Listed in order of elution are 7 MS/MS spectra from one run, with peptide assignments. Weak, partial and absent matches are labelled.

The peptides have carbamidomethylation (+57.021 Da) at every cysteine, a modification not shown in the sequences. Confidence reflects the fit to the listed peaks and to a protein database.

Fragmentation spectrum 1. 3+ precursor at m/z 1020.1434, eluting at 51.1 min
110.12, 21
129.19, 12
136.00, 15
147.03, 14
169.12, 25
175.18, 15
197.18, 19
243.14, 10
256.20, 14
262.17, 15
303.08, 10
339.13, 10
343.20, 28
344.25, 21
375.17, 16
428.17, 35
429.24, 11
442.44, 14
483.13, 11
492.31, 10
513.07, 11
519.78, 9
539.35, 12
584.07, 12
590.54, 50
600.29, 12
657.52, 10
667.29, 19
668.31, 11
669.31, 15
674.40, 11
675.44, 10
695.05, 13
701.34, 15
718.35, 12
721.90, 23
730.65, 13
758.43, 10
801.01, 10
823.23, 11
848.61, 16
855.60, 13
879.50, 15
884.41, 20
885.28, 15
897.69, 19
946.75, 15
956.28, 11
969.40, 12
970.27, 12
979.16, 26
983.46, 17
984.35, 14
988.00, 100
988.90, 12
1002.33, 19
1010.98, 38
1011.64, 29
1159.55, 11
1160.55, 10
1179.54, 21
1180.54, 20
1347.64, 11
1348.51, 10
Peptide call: RVGN(+0.98)GDTGPNTGGM(+15.99)GAYSPAPVVTDEVHQR selected as M+2
Confidence: likely, 80%
Alternative assignments: nothing close
Fragment annotation: {"175.18": "y1", "303.08": "y2", "539.35": "y4", "668.31": "y5", "884.41": "y7", "983.46": "y8", "492.31": "y8^2", "1179.54": "y10", "590.54": "y10^2", "1347.64": "y12", "674.40": "y12^2", "256.20": "b2", "428.17": "b4", "243.14": "b5^2", "600.29": "b6", "701.34": "b7", "758.43": "b8", "969.40": "b10", "695.05": "b15^2", "855.60": "b18^2", "988.00": "b21^2", "110.12": "imm H", "136.00": "imm Y", "429.24": "b4 13C", "1348.51": "y12 13C"}

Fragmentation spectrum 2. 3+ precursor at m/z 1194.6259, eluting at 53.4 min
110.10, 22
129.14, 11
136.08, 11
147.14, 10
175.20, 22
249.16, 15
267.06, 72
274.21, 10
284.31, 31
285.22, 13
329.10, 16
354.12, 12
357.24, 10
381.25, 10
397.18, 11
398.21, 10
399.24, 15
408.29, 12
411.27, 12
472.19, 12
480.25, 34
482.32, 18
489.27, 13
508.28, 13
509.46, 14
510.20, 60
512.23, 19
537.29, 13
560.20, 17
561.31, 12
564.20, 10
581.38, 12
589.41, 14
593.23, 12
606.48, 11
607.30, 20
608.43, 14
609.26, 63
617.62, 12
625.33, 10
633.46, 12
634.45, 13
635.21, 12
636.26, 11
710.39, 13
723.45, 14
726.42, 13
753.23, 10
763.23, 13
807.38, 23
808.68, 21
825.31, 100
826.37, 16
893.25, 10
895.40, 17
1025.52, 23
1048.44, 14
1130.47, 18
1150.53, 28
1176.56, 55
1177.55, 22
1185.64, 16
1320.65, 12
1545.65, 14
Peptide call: not identified

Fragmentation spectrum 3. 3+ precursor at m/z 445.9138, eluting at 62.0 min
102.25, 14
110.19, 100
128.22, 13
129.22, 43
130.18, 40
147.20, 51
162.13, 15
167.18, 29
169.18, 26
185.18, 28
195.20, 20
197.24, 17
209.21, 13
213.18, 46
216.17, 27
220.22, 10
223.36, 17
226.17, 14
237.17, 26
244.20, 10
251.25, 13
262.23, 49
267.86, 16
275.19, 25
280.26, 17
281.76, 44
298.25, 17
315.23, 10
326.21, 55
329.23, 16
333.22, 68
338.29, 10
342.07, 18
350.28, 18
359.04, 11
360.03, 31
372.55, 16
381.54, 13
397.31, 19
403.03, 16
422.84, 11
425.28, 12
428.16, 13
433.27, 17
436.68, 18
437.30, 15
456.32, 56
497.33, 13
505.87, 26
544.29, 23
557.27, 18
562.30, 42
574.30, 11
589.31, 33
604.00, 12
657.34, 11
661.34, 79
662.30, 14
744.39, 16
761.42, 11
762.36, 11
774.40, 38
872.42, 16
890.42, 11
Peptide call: (+26.02)-EGLVHISQIADK
Confidence: very likely, 90%
Alternative assignments: nothing close
Mods: an acetaldehyde adduct on the N-terminus
Precursor mass error: +0.1 ppm
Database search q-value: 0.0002
Fragment annotation: {"147.20": "y1", "262.23": "y2", "333.22": "y3", "167.18": "y3^2", "574.30": "y5", "661.34": "y6", "774.40": "y7", "456.32": "y8^2", "505.87": "y9^2", "213.18": "b2", "326.21": "b3", "425.28": "b4", "562.30": "b5", "281.76": "b5^2", "338.29": "b6^2", "762.36": "b7", "890.42": "b8", "129.22": "y1-H2O", "244.20": "y2-H2O", "315.23": "y3-H2O", "544.29": "b5-H2O", "329.23": "b6-H2O^2", "744.39": "b7-H2O", "185.18": "a2", "298.25": "a3", "397.31": "a4", "110.19": "imm H", "662.30": "y6 13C"}

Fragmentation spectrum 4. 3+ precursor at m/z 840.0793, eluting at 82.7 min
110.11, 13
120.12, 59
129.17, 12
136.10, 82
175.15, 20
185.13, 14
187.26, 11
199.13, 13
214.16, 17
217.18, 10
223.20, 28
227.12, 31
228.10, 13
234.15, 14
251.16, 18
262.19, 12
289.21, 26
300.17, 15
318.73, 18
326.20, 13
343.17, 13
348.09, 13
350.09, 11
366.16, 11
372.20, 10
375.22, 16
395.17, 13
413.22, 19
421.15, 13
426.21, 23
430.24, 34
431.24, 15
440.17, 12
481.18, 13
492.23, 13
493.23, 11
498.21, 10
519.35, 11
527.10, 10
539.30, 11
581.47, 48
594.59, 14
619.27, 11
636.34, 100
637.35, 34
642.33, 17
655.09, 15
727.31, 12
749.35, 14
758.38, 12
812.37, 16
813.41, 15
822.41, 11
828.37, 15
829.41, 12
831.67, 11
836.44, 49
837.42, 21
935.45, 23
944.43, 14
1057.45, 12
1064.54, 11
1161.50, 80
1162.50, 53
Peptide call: YSDN(+0.98)GSTLSAVNFPEVSLPLHGGR
Confidence: toss-up, 40%
Alternative assignments: nothing close
Fragment annotation: {"175.15": "y1", "289.21": "y3", "426.21": "y4", "539.30": "y5", "636.34": "y6", "318.73": "y6^2", "749.35": "y7", "375.22": "y7^2", "836.44": "y8", "935.45": "y9", "1064.54": "y10", "1161.50": "y11", "581.47": "y11^2", "655.09": "y12^2", "251.16": "b2", "366.16": "b3", "481.18": "b4", "619.27": "y6-NH3", "348.09": "b3-H2O", "110.11": "imm H", "120.12": "imm F", "136.10": "imm Y", "637.35": "y6 13C", "837.42": "y8 13C", "1162.50": "y11 13C"}

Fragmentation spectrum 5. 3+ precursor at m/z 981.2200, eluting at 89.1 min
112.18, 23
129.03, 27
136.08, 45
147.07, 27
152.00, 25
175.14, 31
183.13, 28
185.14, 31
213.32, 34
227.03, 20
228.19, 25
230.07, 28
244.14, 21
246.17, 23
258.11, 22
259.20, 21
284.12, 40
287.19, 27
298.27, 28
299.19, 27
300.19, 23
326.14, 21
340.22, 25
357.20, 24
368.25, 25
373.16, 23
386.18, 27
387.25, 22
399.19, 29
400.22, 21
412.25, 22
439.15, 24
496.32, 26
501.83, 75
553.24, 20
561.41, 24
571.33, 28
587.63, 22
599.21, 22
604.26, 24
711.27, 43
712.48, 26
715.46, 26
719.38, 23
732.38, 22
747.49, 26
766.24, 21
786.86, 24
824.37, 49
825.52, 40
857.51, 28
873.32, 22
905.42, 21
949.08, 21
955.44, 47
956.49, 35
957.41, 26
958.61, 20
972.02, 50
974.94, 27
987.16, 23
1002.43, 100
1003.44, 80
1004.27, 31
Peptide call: QGIRIVTGIPGGSILPVYDALSQSTQIR selected as M+2
Confidence: likely, 65%
Alternative assignments: nothing close
Fragment annotation: {"175.14": "y1", "604.26": "y5", "732.38": "y6", "228.19": "b4^2", "715.46": "y6-NH3", "974.94": "parent-H2O^3", "136.08": "imm Y"}

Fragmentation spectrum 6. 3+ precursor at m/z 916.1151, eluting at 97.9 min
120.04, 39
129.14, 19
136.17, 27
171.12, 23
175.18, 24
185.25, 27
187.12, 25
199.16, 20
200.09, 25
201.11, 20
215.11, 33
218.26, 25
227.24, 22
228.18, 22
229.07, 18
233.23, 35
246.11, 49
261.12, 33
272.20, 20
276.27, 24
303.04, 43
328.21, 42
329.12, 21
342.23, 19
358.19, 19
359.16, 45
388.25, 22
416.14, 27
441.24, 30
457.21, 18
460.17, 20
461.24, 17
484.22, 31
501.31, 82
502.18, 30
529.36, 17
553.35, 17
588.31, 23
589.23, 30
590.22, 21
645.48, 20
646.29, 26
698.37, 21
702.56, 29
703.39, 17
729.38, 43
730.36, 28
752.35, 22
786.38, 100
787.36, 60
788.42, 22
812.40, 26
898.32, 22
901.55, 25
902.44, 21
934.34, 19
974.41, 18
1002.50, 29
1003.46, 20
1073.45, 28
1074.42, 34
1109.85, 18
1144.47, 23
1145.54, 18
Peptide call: NMITGAAQM(+15.99)DGAILVVAATDGPMPQTR selected as M+1
Confidence: likely, 75%
Alternative assignments: NMITGAAQ(+0.98)M(+15.99)DGAILVVAATDGPMPQTR [long shot, 10%]
Fragment annotation for the first candidate: {"175.18": "y1", "276.27": "y2", "501.31": "y4", "729.38": "y6", "786.38": "y7", "901.55": "y8", "1002.50": "y9", "1073.45": "y10", "1144.47": "y11", "246.11": "b2", "359.16": "b3", "460.17": "b4", "588.31": "b6", "934.34": "b9", "702.56": "b14^2", "752.35": "b15^2", "484.22": "y4-NH3", "502.18": "y4 13C", "1003.46": "y9 13C", "1145.54": "y11 13C"}

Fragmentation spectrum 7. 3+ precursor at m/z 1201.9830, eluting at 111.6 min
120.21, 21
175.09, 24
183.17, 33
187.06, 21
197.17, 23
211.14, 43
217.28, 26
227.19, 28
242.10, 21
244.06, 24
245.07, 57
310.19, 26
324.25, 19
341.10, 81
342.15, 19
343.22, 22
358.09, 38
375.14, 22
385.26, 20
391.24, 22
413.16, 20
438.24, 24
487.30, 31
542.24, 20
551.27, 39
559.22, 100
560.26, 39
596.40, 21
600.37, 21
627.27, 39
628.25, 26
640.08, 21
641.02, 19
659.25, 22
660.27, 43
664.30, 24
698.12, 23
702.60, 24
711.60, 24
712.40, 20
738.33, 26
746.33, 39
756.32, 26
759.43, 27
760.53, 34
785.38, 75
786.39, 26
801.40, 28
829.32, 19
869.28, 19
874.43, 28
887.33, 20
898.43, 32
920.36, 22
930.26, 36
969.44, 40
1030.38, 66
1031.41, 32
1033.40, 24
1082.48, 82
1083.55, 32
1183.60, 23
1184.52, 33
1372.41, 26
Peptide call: ITLQN(+0.98)GKLNVPENPIIPFIEGDGIGVDVTPAMLK
Confidence: likely, 80%
Alternative assignments: nothing close
Fragment annotation: {"391.24": "y3", "559.22": "y5", "660.27": "y6", "759.43": "y7", "874.43": "y8", "487.30": "y9^2", "1030.38": "y10", "1372.41": "y14", "930.26": "y18^2", "756.32": "b7", "869.28": "b8", "1082.48": "b10", "760.53": "b14^2", "242.10": "y2-H2O", "1183.60": "y12-NH3", "197.17": "b2-H2O", "310.19": "b3-H2O", "738.33": "b7-H2O", "187.06": "a2", "542.24": "y5-NH3 or b10^2", "120.21": "imm F", "560.26": "y5 13C", "1031.41": "y10 13C", "1083.55": "b10 13C"}

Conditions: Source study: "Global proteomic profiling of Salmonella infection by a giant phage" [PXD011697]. Species sampled: Salmonella phage SPN3US. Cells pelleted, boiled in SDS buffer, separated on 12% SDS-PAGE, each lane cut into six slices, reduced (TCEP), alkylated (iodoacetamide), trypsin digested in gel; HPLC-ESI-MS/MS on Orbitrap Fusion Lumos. Experimental condition: material: cells; medium: M9CA medium with glucose. Cleavage enzyme: trypsin. Note that the instrument was Orbitrap Fusion Lumos. Fragment tolerance: 0.5 m/z.